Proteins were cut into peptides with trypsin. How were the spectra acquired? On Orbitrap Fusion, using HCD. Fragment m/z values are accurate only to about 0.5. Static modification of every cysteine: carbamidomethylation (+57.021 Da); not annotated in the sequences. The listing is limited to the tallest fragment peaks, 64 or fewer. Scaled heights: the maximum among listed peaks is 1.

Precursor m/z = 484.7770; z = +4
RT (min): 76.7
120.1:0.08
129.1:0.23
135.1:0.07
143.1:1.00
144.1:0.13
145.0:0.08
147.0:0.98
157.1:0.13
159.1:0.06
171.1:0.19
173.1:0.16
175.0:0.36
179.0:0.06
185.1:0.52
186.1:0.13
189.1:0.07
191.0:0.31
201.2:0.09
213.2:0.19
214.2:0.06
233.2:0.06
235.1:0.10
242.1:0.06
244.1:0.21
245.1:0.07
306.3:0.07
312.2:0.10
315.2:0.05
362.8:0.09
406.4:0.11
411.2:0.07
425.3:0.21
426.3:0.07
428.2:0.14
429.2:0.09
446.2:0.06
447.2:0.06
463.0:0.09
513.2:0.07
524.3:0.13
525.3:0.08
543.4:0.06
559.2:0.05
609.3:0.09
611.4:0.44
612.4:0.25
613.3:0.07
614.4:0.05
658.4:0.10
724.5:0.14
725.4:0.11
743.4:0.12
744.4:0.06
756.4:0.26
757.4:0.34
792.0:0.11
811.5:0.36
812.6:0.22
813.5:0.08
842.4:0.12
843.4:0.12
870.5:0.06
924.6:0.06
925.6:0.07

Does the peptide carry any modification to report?
Modifications to report: none.

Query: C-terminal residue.
R (arginine).

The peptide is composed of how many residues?
18 residues.

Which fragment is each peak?
175.0 [y1 +R], 312.2 [y2 +H], 425.3 [y3 +L], 213.2 [y3 2+], 524.3 [y4 +V], 611.4 [y5 +S], 306.3 [y5 2+], 724.5 [y6 +L], 362.8 [y6 2+], 811.5 [y7 +S], 406.4 [y7 2+], 924.6 [y8 +I], 463.0 [y8 2+], 171.1 [b2 +GI], 242.1 [b3 +A], 756.4 [b15 2+], 143.1 [a2], 426.3 [y3 13C], 812.6 [y7 13C]

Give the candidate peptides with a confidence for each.
GIALKGEDEVISLSVLHR
Match probability: 0.99

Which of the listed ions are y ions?
y1, y2, y3, y4, y5, y6, y7 and y8.

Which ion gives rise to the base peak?
The m/z 143.1 peak is a2, meaning the first 2 residues (GI), charge 1+, minus CO.

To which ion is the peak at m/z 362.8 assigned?
At m/z 362.8: y6 2+, corresponding to the last 6 residues (LSVLHR), charge 2+.